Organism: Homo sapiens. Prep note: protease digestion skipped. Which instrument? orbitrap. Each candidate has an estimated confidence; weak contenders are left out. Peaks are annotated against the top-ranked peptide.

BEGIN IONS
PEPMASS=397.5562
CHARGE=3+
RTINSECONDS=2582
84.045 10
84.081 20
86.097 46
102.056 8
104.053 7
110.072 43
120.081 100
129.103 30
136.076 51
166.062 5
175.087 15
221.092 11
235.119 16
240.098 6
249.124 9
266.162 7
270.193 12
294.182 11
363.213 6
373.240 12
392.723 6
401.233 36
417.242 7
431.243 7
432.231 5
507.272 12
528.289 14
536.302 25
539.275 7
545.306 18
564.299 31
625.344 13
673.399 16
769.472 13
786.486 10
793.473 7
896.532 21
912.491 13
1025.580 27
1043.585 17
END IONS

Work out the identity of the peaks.
417.242: y3 +ERI; 545.306: y4 +Q; 673.399: y5 +K; 786.486: y6 +L; 1043.585: y8 +EQ; 270.193: y2-H2O; 896.532: y7-H2O; 1025.580: y8-H2O; 249.124: a2; 84.045: immonium E-H2O; 84.081: immonium K-NH3; 86.097: immonium L/I; 102.056: immonium E; 120.081: immonium F

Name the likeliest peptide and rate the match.
1) FEQLKQERI: 99%

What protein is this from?
Polyadenylate-binding protein 4 (PABPC4, Q13310), residues 280 to 288.

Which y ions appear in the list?
y3, y4, y5, y6 and y8.